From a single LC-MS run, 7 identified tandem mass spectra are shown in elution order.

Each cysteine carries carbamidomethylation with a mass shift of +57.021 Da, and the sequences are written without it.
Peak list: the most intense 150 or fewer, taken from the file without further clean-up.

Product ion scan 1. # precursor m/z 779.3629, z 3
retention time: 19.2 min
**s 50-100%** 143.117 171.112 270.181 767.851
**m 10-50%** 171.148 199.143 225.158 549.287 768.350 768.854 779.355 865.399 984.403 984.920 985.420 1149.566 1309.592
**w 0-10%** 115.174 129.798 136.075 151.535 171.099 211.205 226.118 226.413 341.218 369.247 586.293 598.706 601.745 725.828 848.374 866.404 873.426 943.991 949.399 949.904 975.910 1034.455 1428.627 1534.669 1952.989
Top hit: AVVVADSCPQCGQVGCVHAGHK - 90%
Share of listed intensity explained: 79%
Protein's organism: Homo sapiens
Peaks accounted for: 171.112: b2 | 270.181: b3 | 767.851: y14^2 | 143.117: a2 | 768.350: y14^2 M+1 | 984.403: y18^2 | 865.399: y8 | 171.148: internal-VV-CO | 779.355: p^3 | 199.143: internal-VV | 768.854: y14^2 M+2 | 549.287: y5 | 1149.566: y11 | 1309.592: y12 | 1534.669: y14 | 226.118: internal-PQ | 866.404: y8 M+1 | 848.374: y8-NH3 | 975.910: y18-NH3^2 | 171.099: y3^2 | 369.247: b4

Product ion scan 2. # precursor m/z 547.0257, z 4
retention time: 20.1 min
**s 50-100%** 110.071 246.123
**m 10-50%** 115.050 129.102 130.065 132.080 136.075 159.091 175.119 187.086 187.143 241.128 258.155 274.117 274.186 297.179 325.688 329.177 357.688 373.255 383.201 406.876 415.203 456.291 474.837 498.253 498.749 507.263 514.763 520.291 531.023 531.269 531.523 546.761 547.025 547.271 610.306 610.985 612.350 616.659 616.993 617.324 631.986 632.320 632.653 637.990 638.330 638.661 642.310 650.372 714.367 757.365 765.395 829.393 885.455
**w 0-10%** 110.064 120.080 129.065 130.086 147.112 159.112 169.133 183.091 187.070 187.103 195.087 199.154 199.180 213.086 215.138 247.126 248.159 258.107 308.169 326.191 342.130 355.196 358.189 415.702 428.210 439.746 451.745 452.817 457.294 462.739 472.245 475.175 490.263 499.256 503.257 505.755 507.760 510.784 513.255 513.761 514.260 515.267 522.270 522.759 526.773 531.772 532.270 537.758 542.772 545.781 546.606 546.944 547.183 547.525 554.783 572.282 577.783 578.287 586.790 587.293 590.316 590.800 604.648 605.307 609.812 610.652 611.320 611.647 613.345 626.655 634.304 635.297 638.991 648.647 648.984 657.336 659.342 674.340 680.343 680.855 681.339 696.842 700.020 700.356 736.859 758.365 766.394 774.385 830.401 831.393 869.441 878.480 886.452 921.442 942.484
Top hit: SWTRPEKQETLDGHM[+15.9949]VVR - 99%
Share of listed intensity explained: 55%
Protein's organism: Homo sapiens
Peaks accounted for: 246.123: a2 | 110.071: immonium H | 456.291: y4-CH4SO | 638.330: y16^3 M+1 | 637.990: y16^3 | 274.117: b2 | 175.119: y1 | 531.269: b4 | 373.255: y3 | 520.291: y4 | 765.395: y7-CH4SO | 498.253: b8-H2O^2 | 885.455: b7 | 829.393: y7 | 357.688: y6^2 | 325.688: y6-CH4SO^2 | 531.023: p-CH4SO^4 | 415.203: y7^2 | 507.263: b8^2 | 187.143: internal-TL-CO | 297.179: y5-CH4SO^2 | 757.365: b6 | 642.310: y11-NH3^2 | 714.367: y6 | 274.186: y2 | 258.155: internal-TR | 638.661: y16^3 M+2 | 650.372: y6-CH4SO | 329.177: y5^2 | 159.091: immonium W | 383.201: y7-CH4SO^2 | 610.306: b5-H2O | 547.025: p^4 | 195.087: internal-GH | 878.480: y8-CH4SO | 247.126: a2 M+1 | 542.772: p-NH3^4 | 766.394: y7-CH4SO M+1 | 457.294: y4-CH4SO M+1 | 657.336: y5 | 700.356: y17^3 M+1 | 522.270: y9^2 | 513.761: y9-NH3^2 | 586.790: y10^2 | 638.991: y16^3 M+3 | 358.189: y6^2 M+1 | 326.191: y6-CH4SO^2 M+1 | 758.365: b6 M+1 | 886.452: b7 M+1 | 215.138: internal-TL | 830.401: y7 M+1 | 577.783: y10-H2O^2 | 415.702: y7^2 M+1 | 700.020: y17^3 | 507.760: b8^2 M+1 | 258.107: internal-QE | 355.196: internal-PEK | 514.260: y9-NH3^2 M+1 | 462.739: y8-H2O^2 | 587.293: y10^2 M+1 | 942.484: y8 | 503.257: y4-NH3 | 513.255: b4-H2O | 578.287: y10-H2O^2 M+1 | 532.270: b4 M+1

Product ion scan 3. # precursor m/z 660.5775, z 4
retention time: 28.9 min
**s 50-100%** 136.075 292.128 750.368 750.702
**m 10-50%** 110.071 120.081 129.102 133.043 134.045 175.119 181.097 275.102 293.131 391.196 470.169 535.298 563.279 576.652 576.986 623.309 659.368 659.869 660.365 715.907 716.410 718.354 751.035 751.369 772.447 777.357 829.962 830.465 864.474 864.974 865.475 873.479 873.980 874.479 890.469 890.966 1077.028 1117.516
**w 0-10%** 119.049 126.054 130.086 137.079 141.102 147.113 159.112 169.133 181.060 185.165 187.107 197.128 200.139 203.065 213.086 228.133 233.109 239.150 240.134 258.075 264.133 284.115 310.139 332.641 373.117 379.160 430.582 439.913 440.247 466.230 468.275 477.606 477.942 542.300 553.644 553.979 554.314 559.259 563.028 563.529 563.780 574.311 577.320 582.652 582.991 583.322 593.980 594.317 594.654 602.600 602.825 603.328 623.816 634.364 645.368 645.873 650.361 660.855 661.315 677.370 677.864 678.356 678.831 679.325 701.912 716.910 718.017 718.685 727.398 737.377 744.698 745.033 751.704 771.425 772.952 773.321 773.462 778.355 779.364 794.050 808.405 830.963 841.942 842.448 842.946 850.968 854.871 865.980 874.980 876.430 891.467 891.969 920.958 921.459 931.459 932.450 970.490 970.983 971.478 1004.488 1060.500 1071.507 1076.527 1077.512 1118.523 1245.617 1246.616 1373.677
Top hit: YQVPPDCPPLVQKGECHVNFVR - 99%
Share of listed intensity explained: 51%
Protein's organism: Homo sapiens
Peaks accounted for: 292.128: b2 | 136.075: immonium Y | 750.368: y19^3 | 750.702: y19^3 M+1 | 751.035: y19^3 M+2 | 890.469: y15^2 | 890.966: y15^2 M+1 | 751.369: y19^3 M+3 | 110.071: immonium H | 120.081: immonium F | 275.102: b2-NH3 | 293.131: b2 M+1 | 1117.516: y9 | 175.119: y1 | 133.043: immonium C(cam) | 718.354: y18^3 M+1 | 535.298: y4 | 391.196: b3 | 623.309: y10^2 | 563.279: y19^4 M+1 | 1077.028: y18^2 M+1 | 470.169: internal-PPDC | 593.980: y15^3 | 1118.523: y9 M+1 | 841.942: y14^2 | 842.448: y14^2 M+1 | 718.017: y18^3 | 891.467: y15^2 M+2 | 373.117: internal-PDC | 563.028: y19^4 | 594.317: y15^3 M+1 | 634.364: y5 | 559.259: y9^2 | 310.139: internal-PPD | 563.529: y19^4 M+2 | 1076.527: y18^2 | 1245.617: y10 | 137.079: immonium Y M+1 | 678.831: y11-NH3^2 | 213.086: internal-PD | 931.459: y7 | 970.490: y16^2 | 771.425: y6 | 169.133: internal-VP-CO | 623.816: y10^2 M+1 | 718.685: y18^3 M+2 | 197.128: internal-VP | 842.946: y14^2 M+2 | 264.133: a2 | 970.983: y16^2 M+1 | 971.478: y16^2 M+2 | 563.780: y19^4 M+3 | 466.230: y7^2 | 1373.677: y11 | 594.654: y15^3 M+2 | 891.969: y15^2 M+3 | 1246.616: y10 M+1 | 1060.500: y8 | 200.139: internal-QV-CO | 228.133: internal-QV

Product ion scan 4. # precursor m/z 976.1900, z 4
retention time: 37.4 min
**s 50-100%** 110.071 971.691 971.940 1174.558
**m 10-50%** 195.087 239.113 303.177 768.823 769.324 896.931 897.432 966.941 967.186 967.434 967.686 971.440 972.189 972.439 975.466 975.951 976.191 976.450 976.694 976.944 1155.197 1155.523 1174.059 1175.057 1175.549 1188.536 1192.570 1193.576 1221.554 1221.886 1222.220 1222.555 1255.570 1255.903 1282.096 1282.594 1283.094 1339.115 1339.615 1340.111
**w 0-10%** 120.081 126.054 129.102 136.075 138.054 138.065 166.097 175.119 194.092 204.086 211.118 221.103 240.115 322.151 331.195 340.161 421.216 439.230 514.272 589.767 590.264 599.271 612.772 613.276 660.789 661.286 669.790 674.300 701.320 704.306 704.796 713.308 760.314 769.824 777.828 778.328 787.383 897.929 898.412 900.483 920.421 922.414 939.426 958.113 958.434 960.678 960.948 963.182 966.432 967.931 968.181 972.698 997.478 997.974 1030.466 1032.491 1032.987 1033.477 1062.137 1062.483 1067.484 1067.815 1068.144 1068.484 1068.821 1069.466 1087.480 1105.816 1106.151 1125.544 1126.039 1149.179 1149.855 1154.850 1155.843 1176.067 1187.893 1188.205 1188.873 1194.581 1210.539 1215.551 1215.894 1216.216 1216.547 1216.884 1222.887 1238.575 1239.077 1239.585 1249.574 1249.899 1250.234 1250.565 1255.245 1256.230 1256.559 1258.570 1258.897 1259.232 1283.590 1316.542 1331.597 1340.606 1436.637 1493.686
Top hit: HTTVFDNTNGHNSEPWAAELRSEDYELLCPNGAR via the M+1 peak - 85%; else anything else - 15%
Share of listed intensity explained: 66%
Protein's organism: Homo sapiens
Peaks accounted for: 110.071: immonium H | 971.940: p-NH3^4 M+1 | 1174.558: y20^2 M+1 | 971.691: p-NH3^4 | 239.113: b2 | 972.189: p-NH3^4 M+2 | 1174.059: y20^2 | 1175.057: y20^2 M+2 | 1221.886: y32^3 M+1 | 1222.220: y32^3 M+2 | 971.440: p-H2O^4 | 1339.615: y23^2 M+1 | 1222.555: y32^3 M+3 | 1255.903: y33^3 M+2 | 195.087: internal-GH | 1255.570: y33^3 M+1 | 972.439: p-NH3^4 M+3 | 1175.549: y20^2 M+3 | 1283.094: y22^2 M+2 | 768.823: b14-H2O^2 | 1340.111: y23^2 M+2 | 1282.594: y22^2 M+1 | 1221.554: y32^3 | 303.177: y3 | 1192.570: y10 | 1339.115: y23^2 | 1282.096: y22^2 | 897.432: y15^2 M+1 | 1193.576: y10 M+1 | 896.931: y15^2 | 769.324: b14-H2O^2 M+1 | 777.828: b14^2 | 221.103: b2-H2O | 1283.590: y22^2 M+3 | 1340.606: y23^2 M+3 | 211.118: a2 | 1255.245: y33^3 | 1256.230: y33^3 M+3 | 1067.815: y28^3 M+1 | 514.272: y5 | 898.412: b8-H2O | 175.119: y1 | 1239.077: y21^2 M+1 | 1239.585: y21^2 M+2 | 674.300: y6 | 1032.491: y18^2 | 240.115: b2 M+1 | 669.790: b12^2 | 1087.480: b10 | 1154.850: y30^3 | 660.789: b12-H2O^2 | 1126.039: y19^2 M+1 | 1068.484: y28^3 M+3 | 1068.144: y28^3 M+2 | 769.824: b14-H2O^2 M+2 | 136.075: immonium Y | 421.216: b4-H2O | 897.929: y15^2 M+2 | 778.328: b14^2 M+1 | 1032.987: y18^2 M+1 | 1106.151: y29^3 M+1 | 1238.575: y21^2 | 612.772: b11^2 | 701.320: b6 | 340.161: b3 | 704.306: b13-H2O^2 | 613.276: b11^2 M+1 | 439.230: b4 | 1105.816: y29^3 | 1069.466: b10-H2O | 1030.466: b9 | 1067.484: y28^3 | 1194.581: y10 M+2 | 1125.544: y19^2 | 704.796: b13-NH3^2 | 713.308: b13^2 | 1436.637: y12 | 120.081: immonium F | 322.151: b3-H2O | 900.483: y8 | 661.286: b12-H2O^2 M+1 | 787.383: y7

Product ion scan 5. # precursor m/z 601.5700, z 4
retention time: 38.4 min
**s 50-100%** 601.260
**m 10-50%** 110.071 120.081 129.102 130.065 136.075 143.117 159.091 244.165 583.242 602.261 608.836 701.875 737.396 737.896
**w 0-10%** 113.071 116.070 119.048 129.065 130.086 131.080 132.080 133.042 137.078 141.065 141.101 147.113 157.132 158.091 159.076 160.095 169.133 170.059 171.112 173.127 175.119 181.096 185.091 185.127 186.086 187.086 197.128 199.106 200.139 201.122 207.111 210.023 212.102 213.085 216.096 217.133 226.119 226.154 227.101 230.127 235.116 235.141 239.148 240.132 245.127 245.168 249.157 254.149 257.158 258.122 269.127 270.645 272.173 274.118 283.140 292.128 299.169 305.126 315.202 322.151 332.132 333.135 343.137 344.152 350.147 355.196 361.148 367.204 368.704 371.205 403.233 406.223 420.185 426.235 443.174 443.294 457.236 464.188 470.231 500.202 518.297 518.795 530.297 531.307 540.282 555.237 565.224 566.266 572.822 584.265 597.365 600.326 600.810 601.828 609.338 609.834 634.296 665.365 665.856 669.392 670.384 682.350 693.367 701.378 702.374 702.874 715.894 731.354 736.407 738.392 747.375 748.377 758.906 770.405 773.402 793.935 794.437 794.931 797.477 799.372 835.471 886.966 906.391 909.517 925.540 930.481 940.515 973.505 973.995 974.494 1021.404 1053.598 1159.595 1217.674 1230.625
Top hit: ASQGISSWLAWYQQKPEKAPK - 99%
Share of listed intensity explained: 52%
Protein's organism: Homo sapiens
Peaks accounted for: 159.091: immonium W | 136.075: immonium Y | 737.396: y12^2 | 129.102: y1-H2O | 244.165: y2 | 737.896: y12^2 M+1 | 608.836: y10^2 | 701.875: y11^2 | 143.117: internal-GI-CO | 669.392: y6 | 609.338: y10^2 M+1 | 793.935: y13^2 | 147.113: y1 | 702.374: y11^2 M+1 | 258.122: internal-AW | 226.154: y2-H2O | 171.112: internal-GI | 131.080: a2 | 315.202: y3 | 292.128: internal-YQ | 159.076: b2 | 518.795: y9-NH3^2 | 130.086: y1-NH3 | 794.437: y13^2 M+1 | 693.367: y11-NH3^2 | 160.095: immonium W M+1 | 157.132: internal-LA-CO | 137.078: immonium Y M+1 | 738.392: y12^2 M+2 | 702.874: y11^2 M+2 | 216.096: internal-SQ | 974.494: y16^2 M+1 | 141.065: b2-H2O | 797.477: y7 | 343.137: internal-SSW-H2O | 973.995: y16^2 | 322.151: internal-WY-CO | 230.127: internal-AW-CO | 201.122: internal-IS | 925.540: y8 | 420.185: internal-YQQ | 344.152: b4 | 173.127: internal-IS-CO | 457.236: b5 | 799.372: b8-H2O | 443.294: y4 | 158.091: internal-QG-CO | 518.297: y9-H2O^2 | 185.127: internal-LA | 361.148: internal-SSW | 274.118: internal-SW | 257.158: internal-QK | 426.235: internal-PEKA | 269.127: b3-H2O | 355.196: internal-KPE | 886.966: y14^2 | 1053.598: y9 | 299.169: internal-QGI | 371.205: internal-WLA | 227.101: internal-PE | 186.086: internal-QG | 794.931: y13^2 M+2 | 199.106: internal-PE-CO | 245.168: y2 M+1 | 609.834: y10^2 M+2 | 200.139: internal-KA | 406.223: y10^3 | 350.147: internal-WY

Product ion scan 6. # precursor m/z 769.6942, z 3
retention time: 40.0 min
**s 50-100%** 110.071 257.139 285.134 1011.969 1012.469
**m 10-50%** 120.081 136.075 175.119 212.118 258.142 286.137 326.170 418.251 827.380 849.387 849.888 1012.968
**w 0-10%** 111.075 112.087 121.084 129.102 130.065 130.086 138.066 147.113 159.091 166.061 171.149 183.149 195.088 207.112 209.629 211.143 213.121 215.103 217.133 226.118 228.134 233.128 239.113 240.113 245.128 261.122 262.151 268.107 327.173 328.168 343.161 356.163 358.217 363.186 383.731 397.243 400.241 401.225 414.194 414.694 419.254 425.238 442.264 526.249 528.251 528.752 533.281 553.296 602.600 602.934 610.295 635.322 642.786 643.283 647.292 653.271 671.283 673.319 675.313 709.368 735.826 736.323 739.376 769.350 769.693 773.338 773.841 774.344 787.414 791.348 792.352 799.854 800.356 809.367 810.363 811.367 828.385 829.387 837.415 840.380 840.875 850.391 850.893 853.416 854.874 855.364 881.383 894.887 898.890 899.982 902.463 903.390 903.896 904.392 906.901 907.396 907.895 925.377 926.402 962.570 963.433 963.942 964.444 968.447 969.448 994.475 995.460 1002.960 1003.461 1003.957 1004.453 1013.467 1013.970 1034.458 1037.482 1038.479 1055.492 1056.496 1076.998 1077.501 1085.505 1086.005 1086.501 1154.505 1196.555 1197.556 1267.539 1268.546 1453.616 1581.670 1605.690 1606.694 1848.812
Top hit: HFPLDVQWNDLDYMDSRR - 99%
Share of listed intensity explained: 81%
Protein's organism: Homo sapiens
Peaks accounted for: 257.139: a2 | 285.134: b2 | 110.071: immonium H | 1012.469: y16^2 M+1 | 1011.969: y16^2 | 1012.968: y16^2 M+2 | 120.081: immonium F | 849.387: y13^2 | 175.119: y1 | 418.251: y3 | 849.888: y13^2 M+1 | 258.142: a2 M+1 | 326.170: internal-PLD | 827.380: y6 | 286.137: b2 M+1 | 136.075: immonium Y | 1013.467: y16^2 M+3 | 414.194: y6^2 | 1003.461: y16-NH3^2 | 1086.005: y17^2 M+1 | 850.391: y13^2 M+2 | 183.149: internal-PL-CO | 1085.505: y17^2 | 553.296: internal-PLDVQ | 906.901: y14^2 | 159.091: immonium W | 209.629: y3^2 | 907.396: y14^2 M+1 | 809.367: y6-H2O | 528.251: y8^2 | 1003.957: y16-NH3^2 M+1 | 1055.492: y8 | 425.238: internal-PLDV | 828.385: y6 M+1 | 963.942: y15^2 M+1 | 211.143: internal-PL | 1002.960: y16-H2O^2 | 111.075: immonium H M+1 | 1086.501: y17^2 M+2 | 963.433: y15^2 | 791.348: y12-NH3^2 | 1004.453: y16-NH3^2 M+2 | 735.826: y11^2 | 1038.479: y8-H2O M+1 | 736.323: y11^2 M+1 | 414.694: y6^2 M+1 | 1037.482: y8-H2O | 1453.616: y11-NH3 | 739.376: internal-PLDVQW | 419.254: y3 M+1 | 528.752: y8^2 M+1 | 228.134: internal-VQ | 1267.539: y10-NH3 | 1056.496: y8 M+1 | 907.895: y14^2 M+2 | 343.161: internal-DVQ | 217.133: internal-FP-CO | 799.854: y12^2 | 112.087: immonium R-NH3 | 925.377: y7-NH3 | 121.084: immonium F M+1 | 327.173: internal-PLD M+1 | 401.225: y3-NH3 | 647.292: y5-NH3 | 245.128: internal-FP | 800.356: y12^2 M+1 | 400.241: y3-H2O | 837.415: b7 | 610.295: b5 | 1268.546: y10-NH3 M+1 | 850.893: y13^2 M+3 | 840.380: y13-H2O^2 | 829.387: y6 M+2 | 643.283: y10^2 M+1 | 1076.998: y17-NH3^2 | 840.875: y13-H2O^2 M+1 | 215.103: internal-DV | 1581.670: y12-NH3 | 642.786: y10^2 | 964.444: y15^2 M+2 | 709.368: b6 | 769.693: p^3 | 1077.501: y17-NH3^2 M+1 | 533.281: y4

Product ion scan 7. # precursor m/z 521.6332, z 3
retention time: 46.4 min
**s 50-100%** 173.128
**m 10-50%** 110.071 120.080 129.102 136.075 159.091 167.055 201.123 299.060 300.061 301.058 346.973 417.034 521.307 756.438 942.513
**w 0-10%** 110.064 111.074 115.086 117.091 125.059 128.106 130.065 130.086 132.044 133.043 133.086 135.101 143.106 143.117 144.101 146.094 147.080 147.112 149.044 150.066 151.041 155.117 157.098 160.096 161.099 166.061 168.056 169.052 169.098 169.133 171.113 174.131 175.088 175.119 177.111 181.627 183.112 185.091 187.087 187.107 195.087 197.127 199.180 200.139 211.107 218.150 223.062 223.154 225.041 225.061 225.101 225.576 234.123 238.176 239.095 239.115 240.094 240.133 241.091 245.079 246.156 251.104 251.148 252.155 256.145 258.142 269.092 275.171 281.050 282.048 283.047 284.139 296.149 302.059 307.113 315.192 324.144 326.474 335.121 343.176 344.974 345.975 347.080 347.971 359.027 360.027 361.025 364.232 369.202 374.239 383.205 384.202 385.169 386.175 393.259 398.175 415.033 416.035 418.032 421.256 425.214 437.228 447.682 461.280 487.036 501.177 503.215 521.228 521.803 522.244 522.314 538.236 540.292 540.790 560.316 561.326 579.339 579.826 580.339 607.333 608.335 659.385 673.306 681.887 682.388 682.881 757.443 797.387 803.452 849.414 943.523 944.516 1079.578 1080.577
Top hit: SLGLLHWPVWVGAK - 99%
Share of listed intensity explained: 41%
Protein's organism: Homo sapiens
Peaks accounted for: 173.128: a2 | 110.071: immonium H | 756.438: y7 | 201.123: b2 | 942.513: y8 | 129.102: y1-H2O | 159.091: immonium W | 275.171: y3 | 682.388: y12^2 M+1 | 757.443: y7 M+1 | 421.256: internal-GLLH | 147.112: y1 | 681.887: y12^2 | 374.239: y4 | 560.316: y5 | 943.523: y8 M+1 | 130.086: y1-NH3 | 174.131: a2 M+1 | 540.292: y9^2 | 200.139: y2-H2O | 540.790: y9^2 M+1 | 383.205: internal-WPV | 1079.578: y9 | 183.112: b2-H2O | 258.142: b3 | 1080.577: y9 M+1 | 218.150: y2 | 659.385: y6 | 364.232: internal-LLH | 437.228: internal-LHW | 240.133: b3-H2O | 343.176: internal-WVG | 111.074: immonium H M+1

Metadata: Origin (species): Homo sapiens. Experimental condition: material: urine; clinical group: healthy; extract: protein fraction (ultrafiltration retentate, digested); fraction: fraction 7-9; method: LC-MS/MS, Q Exactive. Note that fragmentation was by HCD.